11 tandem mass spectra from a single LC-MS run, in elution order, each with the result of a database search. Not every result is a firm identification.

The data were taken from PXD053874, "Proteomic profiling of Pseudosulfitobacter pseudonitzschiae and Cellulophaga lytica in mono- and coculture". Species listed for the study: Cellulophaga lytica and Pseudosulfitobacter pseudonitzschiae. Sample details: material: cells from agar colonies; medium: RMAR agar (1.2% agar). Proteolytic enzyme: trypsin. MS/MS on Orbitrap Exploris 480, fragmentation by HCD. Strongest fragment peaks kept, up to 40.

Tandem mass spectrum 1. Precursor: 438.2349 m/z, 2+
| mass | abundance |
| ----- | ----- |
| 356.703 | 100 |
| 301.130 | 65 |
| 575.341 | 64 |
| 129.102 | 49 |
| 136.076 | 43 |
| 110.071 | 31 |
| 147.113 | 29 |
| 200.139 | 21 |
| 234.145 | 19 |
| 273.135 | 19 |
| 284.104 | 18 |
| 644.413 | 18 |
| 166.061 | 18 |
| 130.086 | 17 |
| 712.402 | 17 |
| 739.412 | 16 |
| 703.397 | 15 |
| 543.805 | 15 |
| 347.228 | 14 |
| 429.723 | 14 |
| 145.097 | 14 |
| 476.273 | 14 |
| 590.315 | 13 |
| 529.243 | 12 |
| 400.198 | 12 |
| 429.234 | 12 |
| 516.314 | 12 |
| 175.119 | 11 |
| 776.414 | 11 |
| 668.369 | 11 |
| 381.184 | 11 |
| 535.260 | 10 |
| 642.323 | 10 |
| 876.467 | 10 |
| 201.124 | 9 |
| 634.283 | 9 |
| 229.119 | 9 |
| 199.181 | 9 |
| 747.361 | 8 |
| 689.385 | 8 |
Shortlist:
#1 YHVELSK (high)
Share of listed intensity explained: 69% | Bond coverage: 6 of 6 | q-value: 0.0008 | Measured neutral mass: 874.455 Da
Peaks accounted for: 110.071 imm H | 129.102 y1-H2O | 130.086 y1-NH3 | 136.076 imm Y | 147.113 y1 | 201.124 internal LS | 229.119 internal VE | 234.145 y2 | 273.135 a2 | 301.130 b2 | 347.228 y3 | 356.703 y6 2+ | 400.198 b3 | 429.234 prec-H2O 2+ | 429.723 prec-NH3 2+ | 476.273 y4 | 529.243 b4 | 575.341 y5 | 642.323 b5 | 712.402 y6

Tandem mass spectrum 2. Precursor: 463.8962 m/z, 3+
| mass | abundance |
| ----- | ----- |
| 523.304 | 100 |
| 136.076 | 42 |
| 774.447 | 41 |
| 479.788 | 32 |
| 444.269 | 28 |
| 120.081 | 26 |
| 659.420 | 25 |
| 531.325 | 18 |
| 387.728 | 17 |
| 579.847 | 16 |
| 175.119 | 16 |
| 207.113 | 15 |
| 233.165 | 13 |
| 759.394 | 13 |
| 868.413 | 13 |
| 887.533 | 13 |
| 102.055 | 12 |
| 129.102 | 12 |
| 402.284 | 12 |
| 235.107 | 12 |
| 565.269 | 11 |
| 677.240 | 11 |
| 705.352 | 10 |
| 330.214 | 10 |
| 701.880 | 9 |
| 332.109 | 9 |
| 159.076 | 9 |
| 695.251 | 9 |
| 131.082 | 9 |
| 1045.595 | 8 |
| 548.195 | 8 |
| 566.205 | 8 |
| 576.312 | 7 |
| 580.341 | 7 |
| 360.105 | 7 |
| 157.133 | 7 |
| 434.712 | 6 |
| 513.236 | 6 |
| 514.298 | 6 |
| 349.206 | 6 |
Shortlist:
#1 FINFYEGKSER (medium)
Measured neutral mass: 1388.667 Da
Peaks accounted for: 102.055 imm E | 120.081 imm F | 136.076 imm Y | 175.119 y1 | 233.165 a2 | 434.712 y7 2+ | 565.269 y9 2+ | 576.312 y5 | 705.352 y6 | 868.413 y7

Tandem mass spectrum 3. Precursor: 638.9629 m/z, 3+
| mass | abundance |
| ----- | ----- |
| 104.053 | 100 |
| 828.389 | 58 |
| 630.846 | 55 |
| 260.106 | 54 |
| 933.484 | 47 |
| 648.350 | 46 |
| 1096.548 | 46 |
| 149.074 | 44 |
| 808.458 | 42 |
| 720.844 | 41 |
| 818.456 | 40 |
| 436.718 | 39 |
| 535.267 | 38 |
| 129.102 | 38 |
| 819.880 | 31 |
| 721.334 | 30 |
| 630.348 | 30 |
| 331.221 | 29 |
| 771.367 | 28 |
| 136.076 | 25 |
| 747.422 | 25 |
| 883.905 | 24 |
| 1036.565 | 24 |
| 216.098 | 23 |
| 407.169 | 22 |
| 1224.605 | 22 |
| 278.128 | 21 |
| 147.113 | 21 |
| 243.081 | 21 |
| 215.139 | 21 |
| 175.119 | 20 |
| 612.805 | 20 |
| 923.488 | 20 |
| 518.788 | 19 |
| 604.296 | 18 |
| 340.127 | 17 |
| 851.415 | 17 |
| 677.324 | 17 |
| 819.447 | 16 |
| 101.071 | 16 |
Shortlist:
#1 MQNTSEQYDAVIKECR (fairly high)
Measured neutral mass: 1913.867 Da
Peaks accounted for: 101.071 imm Q | 104.053 imm M | 136.076 imm Y | 175.119 y1 | 216.098 internal NT | 243.081 b2-NH3 | 260.106 b2 | 278.128 y2 | 407.169 y3 | 535.267 y4 | 604.296 y10-NH3 2+ | 612.805 y10 2+ | 648.350 y5 | 677.324 y11 2+ | 720.844 y12 2+ | 747.422 y6 | 771.367 y13 2+ | 818.456 y7 | 819.880 y14-NH3 2+ | 828.389 y14 2+ | 883.905 y15-NH3 2+ | 933.484 y8 | 1096.548 y9 | 1224.605 y10

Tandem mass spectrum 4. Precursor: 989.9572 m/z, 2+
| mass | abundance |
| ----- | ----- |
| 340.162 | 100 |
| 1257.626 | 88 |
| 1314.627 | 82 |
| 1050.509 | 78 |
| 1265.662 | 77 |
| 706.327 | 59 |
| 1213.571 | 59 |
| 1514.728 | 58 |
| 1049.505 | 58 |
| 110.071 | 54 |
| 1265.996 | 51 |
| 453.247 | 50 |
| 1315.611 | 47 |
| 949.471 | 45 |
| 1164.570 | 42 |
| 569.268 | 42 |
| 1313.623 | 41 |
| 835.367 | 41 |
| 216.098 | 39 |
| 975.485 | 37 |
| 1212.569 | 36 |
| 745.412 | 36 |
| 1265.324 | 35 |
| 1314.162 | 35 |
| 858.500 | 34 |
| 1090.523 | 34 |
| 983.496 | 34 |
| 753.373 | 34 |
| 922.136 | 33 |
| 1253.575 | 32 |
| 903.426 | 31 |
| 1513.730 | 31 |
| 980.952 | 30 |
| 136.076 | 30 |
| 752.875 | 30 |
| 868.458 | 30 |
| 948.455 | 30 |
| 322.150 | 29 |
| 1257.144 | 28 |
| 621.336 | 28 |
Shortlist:
#1 LYQTGYYDGATTYFTSK (low)
Measured neutral mass: 1977.900 Da
Peaks accounted for: 136.076 imm Y | 975.485 y9 | 980.952 prec-H2O 2+ | 1090.523 y10 | 1253.575 y11

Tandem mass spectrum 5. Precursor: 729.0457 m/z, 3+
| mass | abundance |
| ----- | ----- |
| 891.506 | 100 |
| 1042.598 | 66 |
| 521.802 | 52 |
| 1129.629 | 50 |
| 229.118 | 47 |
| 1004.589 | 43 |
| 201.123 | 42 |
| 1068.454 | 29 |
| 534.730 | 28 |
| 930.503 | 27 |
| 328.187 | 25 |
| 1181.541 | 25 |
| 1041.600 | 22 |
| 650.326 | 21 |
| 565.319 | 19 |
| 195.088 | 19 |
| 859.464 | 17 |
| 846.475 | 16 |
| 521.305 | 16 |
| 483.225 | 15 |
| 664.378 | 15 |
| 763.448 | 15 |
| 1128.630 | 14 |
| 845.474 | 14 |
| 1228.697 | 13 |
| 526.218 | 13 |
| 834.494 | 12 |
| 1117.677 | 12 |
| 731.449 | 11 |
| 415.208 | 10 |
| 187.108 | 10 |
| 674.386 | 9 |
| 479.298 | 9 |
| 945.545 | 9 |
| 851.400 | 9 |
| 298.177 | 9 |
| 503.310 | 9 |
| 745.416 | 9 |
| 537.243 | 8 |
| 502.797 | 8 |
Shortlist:
#1 GHLDNISNNCLIGAVNAFGKK (fairly high)
Measured neutral mass: 2184.115 Da
Peaks accounted for: 195.088 b2 | 201.123 internal IS | 229.118 internal LD | 479.298 y4 | 483.225 b9 2+ | 502.797 y10 2+ | 526.218 b10-NH3 2+ | 534.730 b10 2+ | 537.243 b5 | 650.326 b6 | 664.378 y6 | 763.448 y7 | 851.400 b8 | 891.506 y9 | 1004.589 y10 | 1068.454 b10 | 1117.677 y11 | 1181.541 b11

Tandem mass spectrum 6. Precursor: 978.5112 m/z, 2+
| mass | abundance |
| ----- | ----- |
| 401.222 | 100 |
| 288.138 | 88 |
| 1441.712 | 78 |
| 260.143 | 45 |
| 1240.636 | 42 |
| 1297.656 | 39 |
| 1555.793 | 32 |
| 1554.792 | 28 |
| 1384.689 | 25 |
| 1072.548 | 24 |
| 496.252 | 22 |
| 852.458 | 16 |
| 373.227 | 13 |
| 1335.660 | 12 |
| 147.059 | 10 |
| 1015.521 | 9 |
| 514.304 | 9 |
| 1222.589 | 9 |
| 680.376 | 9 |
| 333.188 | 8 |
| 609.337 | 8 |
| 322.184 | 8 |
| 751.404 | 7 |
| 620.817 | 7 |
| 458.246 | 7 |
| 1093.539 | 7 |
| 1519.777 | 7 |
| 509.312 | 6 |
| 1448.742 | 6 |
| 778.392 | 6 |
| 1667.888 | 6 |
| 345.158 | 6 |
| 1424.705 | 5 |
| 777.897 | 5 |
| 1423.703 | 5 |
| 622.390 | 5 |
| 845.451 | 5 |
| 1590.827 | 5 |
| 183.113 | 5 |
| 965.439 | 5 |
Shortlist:
#1 C[+71.0371]LIIGSGPAGYTAAIYASR via the M+1 peak (fairly high)
Measured neutral mass: 1955.008 Da (M+1 peak)
Peaks accounted for: 147.059 a1 | 260.143 a2 | 288.138 b2 | 333.188 y3 | 373.227 a3 | 401.222 b3 | 496.252 y4 | 514.304 b4 | 609.337 y5 | 620.817 y12 2+ | 680.376 y6 | 751.404 y7 | 777.897 y16 2+ | 778.392 y16 2+ isotope | 852.458 y8 | 1015.521 y9 | 1072.548 y10 | 1240.636 y12 | 1297.656 y13 | 1384.689 y14 | 1423.703 y15-H2O | 1424.705 y15-H2O isotope | 1441.712 y15 | 1554.792 y16 | 1555.793 y16 isotope | 1667.888 y17

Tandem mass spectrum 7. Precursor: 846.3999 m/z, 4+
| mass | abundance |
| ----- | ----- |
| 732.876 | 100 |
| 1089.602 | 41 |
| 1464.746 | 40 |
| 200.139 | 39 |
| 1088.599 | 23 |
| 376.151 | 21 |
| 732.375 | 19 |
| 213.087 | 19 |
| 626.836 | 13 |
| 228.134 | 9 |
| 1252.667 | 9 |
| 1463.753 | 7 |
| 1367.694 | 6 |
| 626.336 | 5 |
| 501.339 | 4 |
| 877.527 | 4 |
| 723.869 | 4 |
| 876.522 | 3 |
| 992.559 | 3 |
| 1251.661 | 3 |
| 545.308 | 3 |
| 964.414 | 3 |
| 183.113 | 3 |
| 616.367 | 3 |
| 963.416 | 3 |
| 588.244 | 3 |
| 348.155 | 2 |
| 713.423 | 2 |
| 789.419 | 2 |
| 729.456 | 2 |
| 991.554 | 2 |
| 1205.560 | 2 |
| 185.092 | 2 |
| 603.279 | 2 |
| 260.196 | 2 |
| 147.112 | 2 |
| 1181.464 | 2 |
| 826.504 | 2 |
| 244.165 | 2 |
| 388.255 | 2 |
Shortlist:
#1 TGDTMSDEKNPIVLESMDFPDPVIGIAVEPK and a calcium ion in place of two protons (+37.947 Da), position not fixed by the fragments (low)
Measured neutral mass: 3381.570 Da
Peaks accounted for: 147.112 y1 | 244.165 y2 | 713.423 y7 | 826.504 y8

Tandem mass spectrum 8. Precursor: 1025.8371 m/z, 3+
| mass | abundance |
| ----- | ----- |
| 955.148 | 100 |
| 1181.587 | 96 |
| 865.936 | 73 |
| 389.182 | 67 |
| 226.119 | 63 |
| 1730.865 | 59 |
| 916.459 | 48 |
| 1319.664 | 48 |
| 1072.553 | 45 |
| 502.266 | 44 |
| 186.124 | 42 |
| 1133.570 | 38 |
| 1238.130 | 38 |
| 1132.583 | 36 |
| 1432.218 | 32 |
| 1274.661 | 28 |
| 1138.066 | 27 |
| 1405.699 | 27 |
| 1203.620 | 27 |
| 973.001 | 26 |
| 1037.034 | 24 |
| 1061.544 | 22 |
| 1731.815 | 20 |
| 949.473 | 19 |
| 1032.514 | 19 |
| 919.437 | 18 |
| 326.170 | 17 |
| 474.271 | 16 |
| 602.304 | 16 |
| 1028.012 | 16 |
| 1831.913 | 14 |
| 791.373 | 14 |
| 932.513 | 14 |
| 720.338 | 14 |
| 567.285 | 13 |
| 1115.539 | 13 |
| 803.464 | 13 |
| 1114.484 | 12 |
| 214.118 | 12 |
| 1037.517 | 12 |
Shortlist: unidentified
Measured neutral mass: 3074.489 Da

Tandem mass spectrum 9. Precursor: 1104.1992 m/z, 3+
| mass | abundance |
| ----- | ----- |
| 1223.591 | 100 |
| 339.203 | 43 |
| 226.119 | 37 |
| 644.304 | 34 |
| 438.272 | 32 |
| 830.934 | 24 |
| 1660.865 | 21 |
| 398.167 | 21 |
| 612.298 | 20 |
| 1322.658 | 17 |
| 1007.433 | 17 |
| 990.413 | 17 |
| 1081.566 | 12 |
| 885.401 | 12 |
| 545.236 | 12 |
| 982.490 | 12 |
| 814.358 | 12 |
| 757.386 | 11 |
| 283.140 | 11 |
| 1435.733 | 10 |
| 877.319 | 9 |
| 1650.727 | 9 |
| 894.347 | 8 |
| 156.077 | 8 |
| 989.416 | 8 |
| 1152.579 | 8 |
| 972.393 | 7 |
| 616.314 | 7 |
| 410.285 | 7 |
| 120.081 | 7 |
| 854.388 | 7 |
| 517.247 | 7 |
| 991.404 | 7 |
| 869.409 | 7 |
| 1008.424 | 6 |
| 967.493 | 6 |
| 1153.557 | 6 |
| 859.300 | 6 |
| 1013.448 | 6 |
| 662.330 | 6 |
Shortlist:
#1 TNEN(+0.98)GDYVLPGQDFVPQIVPLQAGEEELTH (medium)
#2 TN(+0.98)ENGDYVLPGQDFVPQIVPLQAGEEELTH (very low)
The peaks do not settle the modification site.
Measured neutral mass: 3309.576 Da
Peaks accounted for for the leading candidate: 120.081 imm F | 156.077 y1 | 226.119 internal PQ | 283.140 internal PGQ | 339.203 internal PQI | 398.167 internal PGQD | 438.272 internal VPQI | 545.236 internal PGQDF | 612.298 y11 2+ | 644.304 internal PGQDFV | 814.358 y7 | 830.934 y15 2+ | 877.319 b8-NH3 | 885.401 y8 | 894.347 b8 | 989.416 b9-H2O | 990.413 b9-NH3 | 1007.433 b9 | 1013.448 y9 | 1152.579 y21 2+ | 1223.591 y11 | 1322.658 y12 | 1435.733 y13 | 1650.727 b15 | 1660.865 y15

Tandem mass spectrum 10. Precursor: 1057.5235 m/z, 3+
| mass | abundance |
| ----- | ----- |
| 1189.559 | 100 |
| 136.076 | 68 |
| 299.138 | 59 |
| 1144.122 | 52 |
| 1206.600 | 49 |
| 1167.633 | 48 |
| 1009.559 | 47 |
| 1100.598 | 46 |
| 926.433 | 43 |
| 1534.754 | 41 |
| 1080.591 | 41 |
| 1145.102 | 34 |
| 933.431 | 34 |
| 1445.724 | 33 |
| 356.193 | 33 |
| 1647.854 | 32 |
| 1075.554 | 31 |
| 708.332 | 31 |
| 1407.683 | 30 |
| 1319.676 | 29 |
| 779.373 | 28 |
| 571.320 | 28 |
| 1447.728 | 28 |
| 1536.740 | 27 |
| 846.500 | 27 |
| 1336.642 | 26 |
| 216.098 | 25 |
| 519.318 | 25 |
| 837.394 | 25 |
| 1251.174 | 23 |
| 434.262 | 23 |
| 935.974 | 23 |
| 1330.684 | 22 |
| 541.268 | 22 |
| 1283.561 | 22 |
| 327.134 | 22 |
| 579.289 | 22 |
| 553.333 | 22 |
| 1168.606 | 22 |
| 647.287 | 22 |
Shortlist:
#1 YYSQENVSPATAIVLSQIMNYNLHSSIK (fairly high)
Share of listed intensity explained: 48% | Bond coverage: 11 of 27 | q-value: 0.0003 | Measured neutral mass: 3169.549 Da
Peaks accounted for: 136.076 imm Y | 216.098 internal SQ | 299.138 a2 | 327.134 b2 | 434.262 y4 | 553.333 internal PATAIV | 571.320 y5 | 1075.554 y9 | 1100.598 y20 2+ | 1144.122 y21 2+ | 1189.559 y10-NH3 | 1206.600 y10 | 1319.676 y11 | 1447.728 y12 | 1534.754 y13 | 1647.854 y14

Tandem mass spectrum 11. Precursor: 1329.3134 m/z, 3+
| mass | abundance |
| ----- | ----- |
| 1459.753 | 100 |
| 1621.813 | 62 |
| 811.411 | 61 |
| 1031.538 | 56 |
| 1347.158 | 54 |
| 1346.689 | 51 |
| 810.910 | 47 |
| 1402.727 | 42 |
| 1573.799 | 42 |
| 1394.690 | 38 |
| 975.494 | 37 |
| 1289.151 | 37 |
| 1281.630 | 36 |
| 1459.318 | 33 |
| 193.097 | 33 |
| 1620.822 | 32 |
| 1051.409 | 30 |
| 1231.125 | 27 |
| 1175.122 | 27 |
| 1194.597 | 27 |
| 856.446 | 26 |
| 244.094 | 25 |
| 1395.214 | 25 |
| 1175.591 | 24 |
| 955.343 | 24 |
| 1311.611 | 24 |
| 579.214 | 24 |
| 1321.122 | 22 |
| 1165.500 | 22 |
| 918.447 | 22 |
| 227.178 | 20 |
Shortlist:
#1 GYNEDFNDIIIDDLGTQLLTN(+0.98)PELSYHNFSASAGLK (medium)
#2 GYNEDFNDIIIDDLGTQ(+0.98)LLTNPELSYHNFSASAGLK (very low)
#3 GYNEDFNDIIIDDLGTQLLTNPELSYHNFSASAGLK via the M+1 peak (very low)
The 1 Da shift has two readings: isotope or deamidation.
Measured neutral mass: 3984.918 Da
Peaks accounted for for the leading candidate: 193.097 a2 | 227.178 internal II | 244.094 internal NE | 579.214 b5 | 810.910 y15 2+ | 811.411 y15 2+ isotope | 955.343 b8 | 975.494 y18 2+ | 1031.538 y10 | 1051.409 b9-NH3 | 1194.597 y11 | 1281.630 y12 | 1289.151 y24 2+ | 1346.689 y25 2+ | 1394.690 y13 | 1459.753 y27 2+ | 1573.799 y29 2+ | 1620.822 y15 | 1621.813 y30-H2O 2+